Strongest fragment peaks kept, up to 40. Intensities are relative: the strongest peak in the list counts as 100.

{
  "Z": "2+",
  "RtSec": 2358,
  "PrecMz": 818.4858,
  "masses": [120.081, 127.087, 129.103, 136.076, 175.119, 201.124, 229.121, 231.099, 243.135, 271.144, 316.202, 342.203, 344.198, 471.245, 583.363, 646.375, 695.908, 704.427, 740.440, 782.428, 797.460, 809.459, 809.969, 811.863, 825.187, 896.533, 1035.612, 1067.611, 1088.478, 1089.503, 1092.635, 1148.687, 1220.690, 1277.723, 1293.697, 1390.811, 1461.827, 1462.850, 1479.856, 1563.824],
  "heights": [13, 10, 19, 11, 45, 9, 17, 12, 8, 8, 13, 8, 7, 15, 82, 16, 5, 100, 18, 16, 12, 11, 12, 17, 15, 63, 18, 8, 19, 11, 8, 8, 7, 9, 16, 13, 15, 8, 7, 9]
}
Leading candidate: VELEIRPAALQAVAR
Chance of being right: 99%
Mods: none
Intensity explained: 66%
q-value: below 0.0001
Neutral mass: 1634.957 Da
Residues the ladder does not order: V1-E2, I5-R6, P7-L10
Fragment assignments: 175.119 (y1+), 896.533 (y9+), 583.363 (y11++), 704.427 (y13++), 229.121 (b2+), 342.203 (b3+), 471.245 (b4+), 740.440 (b6+), 1092.635 (b10+), 1220.690 (b11+), 646.375 (b12++), 1390.811 (b13+), 695.908 (b13++), 1461.827 (b14+), 1035.612 (y10-NH3+), 1148.687 (y11-NH3+), 1277.723 (y12-NH3+), 201.124 (a2+), 809.969 (prec-NH3++), 243.135 (EL internal)

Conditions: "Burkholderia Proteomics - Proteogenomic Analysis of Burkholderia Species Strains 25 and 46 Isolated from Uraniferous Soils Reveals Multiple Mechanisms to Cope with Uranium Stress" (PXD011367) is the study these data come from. The biological material was derived from Burkholderia sp. H5.7(2011). Experimental condition: strain: SRS-46; genome: SAMN08567954; material: cells; treatment: untreated (no uranium); dose: 0 µM uranium; time: 1 day; medium: 4 M medium with 0.04% yeast extract. Protein cleavage by trypsin. The peptides were measured on Q Exactive.